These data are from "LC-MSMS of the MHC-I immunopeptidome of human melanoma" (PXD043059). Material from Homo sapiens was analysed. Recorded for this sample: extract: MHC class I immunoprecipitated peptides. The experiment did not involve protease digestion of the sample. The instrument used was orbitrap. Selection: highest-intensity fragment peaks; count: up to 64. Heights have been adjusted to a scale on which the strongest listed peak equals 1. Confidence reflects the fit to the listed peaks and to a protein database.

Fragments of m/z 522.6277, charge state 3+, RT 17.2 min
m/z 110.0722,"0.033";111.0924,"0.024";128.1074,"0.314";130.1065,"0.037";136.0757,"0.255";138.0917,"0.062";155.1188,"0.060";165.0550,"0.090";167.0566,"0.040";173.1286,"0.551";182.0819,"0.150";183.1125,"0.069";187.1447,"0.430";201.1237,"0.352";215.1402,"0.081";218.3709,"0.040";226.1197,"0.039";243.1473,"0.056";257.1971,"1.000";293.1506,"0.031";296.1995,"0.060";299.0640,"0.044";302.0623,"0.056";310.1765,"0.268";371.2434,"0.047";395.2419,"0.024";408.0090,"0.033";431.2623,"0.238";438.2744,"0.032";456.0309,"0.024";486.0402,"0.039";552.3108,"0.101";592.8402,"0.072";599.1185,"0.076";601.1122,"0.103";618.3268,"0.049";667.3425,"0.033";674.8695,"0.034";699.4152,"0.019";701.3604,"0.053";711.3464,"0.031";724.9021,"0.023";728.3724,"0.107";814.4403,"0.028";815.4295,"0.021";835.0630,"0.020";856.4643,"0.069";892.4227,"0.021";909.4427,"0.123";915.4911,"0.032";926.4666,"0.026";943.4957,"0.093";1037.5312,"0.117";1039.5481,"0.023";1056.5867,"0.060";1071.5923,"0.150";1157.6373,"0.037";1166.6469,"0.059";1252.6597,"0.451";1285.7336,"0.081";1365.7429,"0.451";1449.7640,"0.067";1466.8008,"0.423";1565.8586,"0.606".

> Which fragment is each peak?
int. KK 257.1971, precursor 1565.8586, a2 173.1286, y11 1365.7429, y10 1252.6597, int. TI-CO 187.1447, y12 1466.8008, b2 201.1237, y2 310.1765, Y immonium 136.0757, y1 182.0819, y7 909.4427, y8 1037.5312, y4 552.3108, int. TI 215.1402, b2-H2O 183.1125, y12-NH3 1449.7640, b3-H2O 296.1995, int. KN 243.1473, y10-NH3 2+ 618.3268, int. KKN 371.2434, y11-NH3 2+ 674.8695, y5 667.3425, y3 438.2744, y2-NH3 293.1506, y12-H2O 2+ 724.9021, y7-NH3 892.4227

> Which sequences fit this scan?
* VTISKKNQDNKKY, 99%

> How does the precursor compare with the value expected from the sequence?
Against the calculated m/z of 522.6264, the error is +2.5 ppm.